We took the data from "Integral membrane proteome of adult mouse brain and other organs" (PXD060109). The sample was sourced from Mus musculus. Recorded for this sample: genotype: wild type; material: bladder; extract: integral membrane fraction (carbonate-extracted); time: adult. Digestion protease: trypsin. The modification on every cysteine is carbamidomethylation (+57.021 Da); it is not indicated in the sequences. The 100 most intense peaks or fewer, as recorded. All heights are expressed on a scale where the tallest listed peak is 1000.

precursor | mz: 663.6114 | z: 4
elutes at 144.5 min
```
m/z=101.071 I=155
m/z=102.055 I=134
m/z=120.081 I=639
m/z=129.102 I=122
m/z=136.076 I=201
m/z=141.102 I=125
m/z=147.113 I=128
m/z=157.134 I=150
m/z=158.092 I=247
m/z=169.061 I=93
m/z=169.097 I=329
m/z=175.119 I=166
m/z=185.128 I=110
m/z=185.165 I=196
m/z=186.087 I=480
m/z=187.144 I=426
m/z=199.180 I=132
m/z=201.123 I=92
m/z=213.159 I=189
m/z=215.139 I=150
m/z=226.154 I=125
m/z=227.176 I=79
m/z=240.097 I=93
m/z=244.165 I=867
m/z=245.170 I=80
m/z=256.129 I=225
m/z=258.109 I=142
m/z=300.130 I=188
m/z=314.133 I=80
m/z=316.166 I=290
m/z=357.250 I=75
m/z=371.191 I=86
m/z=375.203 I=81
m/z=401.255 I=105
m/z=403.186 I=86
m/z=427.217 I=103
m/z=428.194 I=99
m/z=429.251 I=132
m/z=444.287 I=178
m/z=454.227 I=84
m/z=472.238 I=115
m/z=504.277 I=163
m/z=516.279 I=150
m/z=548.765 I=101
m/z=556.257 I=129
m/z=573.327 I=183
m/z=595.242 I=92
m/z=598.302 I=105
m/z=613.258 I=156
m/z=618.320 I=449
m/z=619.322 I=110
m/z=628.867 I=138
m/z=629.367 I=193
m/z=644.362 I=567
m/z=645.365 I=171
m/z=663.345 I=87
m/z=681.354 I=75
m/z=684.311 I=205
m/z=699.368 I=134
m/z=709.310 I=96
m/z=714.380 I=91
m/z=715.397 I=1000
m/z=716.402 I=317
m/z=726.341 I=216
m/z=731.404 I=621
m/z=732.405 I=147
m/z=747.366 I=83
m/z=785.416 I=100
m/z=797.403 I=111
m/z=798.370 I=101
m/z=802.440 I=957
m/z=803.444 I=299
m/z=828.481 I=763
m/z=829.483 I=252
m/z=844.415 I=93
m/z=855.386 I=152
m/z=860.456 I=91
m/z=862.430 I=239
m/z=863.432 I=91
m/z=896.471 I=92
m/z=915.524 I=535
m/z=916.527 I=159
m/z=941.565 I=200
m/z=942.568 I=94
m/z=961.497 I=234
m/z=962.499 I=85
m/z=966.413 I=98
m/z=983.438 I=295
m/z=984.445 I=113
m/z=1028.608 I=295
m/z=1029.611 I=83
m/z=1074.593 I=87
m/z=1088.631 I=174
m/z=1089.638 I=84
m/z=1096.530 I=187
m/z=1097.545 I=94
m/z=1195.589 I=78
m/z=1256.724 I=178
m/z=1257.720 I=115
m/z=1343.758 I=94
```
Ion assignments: 715.397 is y7, 244.165 is y2, 828.481 is y8, 120.081 is immonium F, 644.362 is y6, 186.087 is b2, 169.097 is PA internal, 716.402 is y7 isotope, 983.438 is b9, 316.166 is PAF internal, 829.483 is y8 isotope, 158.092 is a2, 256.129 is SPA internal, 726.341 is b7, 941.565 is y9, 185.165 is IV-CO internal, 629.367 is y12++ isotope, 213.159 is IV internal, 300.130 is b3, 1096.530 is b10, 573.327 is y5, 1256.724 is y12, 1088.631 is y10, 645.365 is y6 isotope, 613.258 is b6, 101.071 is immonium Q, 855.386 is b8, 157.134 is LA-CO internal, 258.109 is EQ internal, 628.867 is y12++, 102.055 is immonium E, 199.180 is IL-CO internal, 429.251 is PAFI internal, 556.257 is PSELE internal, 147.113 is y1, 226.154 is y2-H2O, 141.102 is PA-CO internal, 129.102 is y1-H2O, 1257.720 is y12 isotope, 984.445 is b9 isotope, 185.128 is LA internal, 427.217 is PSEL internal, 966.413 is b9-NH3, 709.310 is b7-NH3, 942.568 is y9 isotope, 1343.758 is y13, 169.061 is b2-NH3, 240.097 is EQ-H2O internal, 595.242 is b6-H2O, 201.123 is LS internal, 371.191 is LEQ internal, 1089.638 is y10 isotope, 245.170 is y2 isotope, 314.133 is PSE internal, 227.176 is IL internal, 1195.589 is b11, 357.250 is y3
Suggested sequence: NANPSELEQIVLSPAFILAAESLPK
Confidence in the match: almost certain
Next best: none found
Modifications: none; Mass error: -2.0 ppm; Explained intensity: 60%; Stretches of unproven order: N1-A2, P4-E6, P14-A15, E21-S22